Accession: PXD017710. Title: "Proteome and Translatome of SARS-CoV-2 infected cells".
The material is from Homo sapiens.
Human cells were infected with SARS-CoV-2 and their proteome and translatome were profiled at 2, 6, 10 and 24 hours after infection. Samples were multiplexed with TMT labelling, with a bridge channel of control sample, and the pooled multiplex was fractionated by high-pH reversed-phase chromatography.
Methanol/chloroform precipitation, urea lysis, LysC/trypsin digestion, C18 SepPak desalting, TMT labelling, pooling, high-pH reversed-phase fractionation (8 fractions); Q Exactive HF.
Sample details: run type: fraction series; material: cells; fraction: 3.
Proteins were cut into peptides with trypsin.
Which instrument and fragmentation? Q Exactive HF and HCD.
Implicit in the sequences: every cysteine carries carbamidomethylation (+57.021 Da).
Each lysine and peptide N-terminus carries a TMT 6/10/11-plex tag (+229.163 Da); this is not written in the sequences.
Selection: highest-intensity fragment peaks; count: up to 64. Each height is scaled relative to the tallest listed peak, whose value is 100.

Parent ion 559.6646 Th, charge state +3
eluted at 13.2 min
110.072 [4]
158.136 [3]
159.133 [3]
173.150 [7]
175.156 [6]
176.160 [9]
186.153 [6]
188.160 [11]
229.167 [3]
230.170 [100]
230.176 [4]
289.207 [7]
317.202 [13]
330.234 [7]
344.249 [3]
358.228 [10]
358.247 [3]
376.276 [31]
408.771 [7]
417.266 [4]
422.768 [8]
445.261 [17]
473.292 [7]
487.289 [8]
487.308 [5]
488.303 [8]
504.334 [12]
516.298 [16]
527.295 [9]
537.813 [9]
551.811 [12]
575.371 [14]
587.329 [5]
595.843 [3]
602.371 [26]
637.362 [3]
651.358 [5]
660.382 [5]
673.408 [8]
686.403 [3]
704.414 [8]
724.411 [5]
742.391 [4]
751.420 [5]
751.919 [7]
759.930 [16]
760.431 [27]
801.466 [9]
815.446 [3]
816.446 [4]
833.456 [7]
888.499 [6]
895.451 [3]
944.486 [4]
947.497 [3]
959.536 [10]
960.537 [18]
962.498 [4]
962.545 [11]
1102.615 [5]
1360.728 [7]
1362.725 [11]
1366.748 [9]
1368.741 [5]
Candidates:
#1 QKEEEAQK	confident
Elemental formula: C64[13C]12H128N15[15N]3O23
Calculated monoisotopic mass: 1675.9713 Da
Precursor error: +0.4 ppm
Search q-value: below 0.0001
Protein match: Protein FAM107B (FAM107B, Q9H098)
Position in protein: 68-75
Species: Homo sapiens
Order taken from the database: none
Assigned peaks: 230.170 -> tag ion, 376.276 -> y1, 575.371 -> y3, 504.334 -> y2, 551.811 -> b5++, 358.228 -> b1, 704.414 -> y4, 487.289 -> b4++, 422.768 -> b3++, 833.456 -> y5, 330.234 -> a1, 587.329 -> b6++, 660.382 -> y7++, 651.358 -> b7++, 487.308 -> y2-NH3, 1102.615 -> b5, 962.498 -> y6, 944.486 -> y6-H2O, 815.446 -> y5-H2O, 686.403 -> y4-H2O, 358.247 -> b2++